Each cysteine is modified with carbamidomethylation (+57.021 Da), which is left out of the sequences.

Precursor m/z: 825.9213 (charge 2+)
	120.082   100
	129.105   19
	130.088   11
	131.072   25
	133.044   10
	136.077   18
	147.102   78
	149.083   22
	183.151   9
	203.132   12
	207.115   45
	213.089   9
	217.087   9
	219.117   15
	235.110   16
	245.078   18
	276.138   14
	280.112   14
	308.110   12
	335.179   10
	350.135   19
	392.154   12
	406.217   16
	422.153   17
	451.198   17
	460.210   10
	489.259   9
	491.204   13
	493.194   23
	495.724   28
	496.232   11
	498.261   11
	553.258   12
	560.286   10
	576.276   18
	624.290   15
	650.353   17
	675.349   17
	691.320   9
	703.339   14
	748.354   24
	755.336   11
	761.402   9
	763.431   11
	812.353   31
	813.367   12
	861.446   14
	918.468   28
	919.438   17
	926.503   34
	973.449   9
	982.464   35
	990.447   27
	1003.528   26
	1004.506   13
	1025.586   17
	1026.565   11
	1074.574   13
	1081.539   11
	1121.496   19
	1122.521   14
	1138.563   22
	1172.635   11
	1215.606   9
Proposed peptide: QSFLQEKSQPSESR
Estimated confidence: 0.60
Observed mass: 1649.828 Da
Matched peaks: imm F at 120.082, y8 at 918.468, y6 at 703.339, b7 at 861.446, y4-H2O at 460.210

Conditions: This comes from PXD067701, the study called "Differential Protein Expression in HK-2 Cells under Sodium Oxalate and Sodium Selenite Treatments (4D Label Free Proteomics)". The sample analysed here came from Homo sapiens. Sample conditions: strain: HK-2; material: cells. The proteins underwent trypsin digestion. The measurements used Q Exactive as the mass spectrometer and HCD for fragmentation.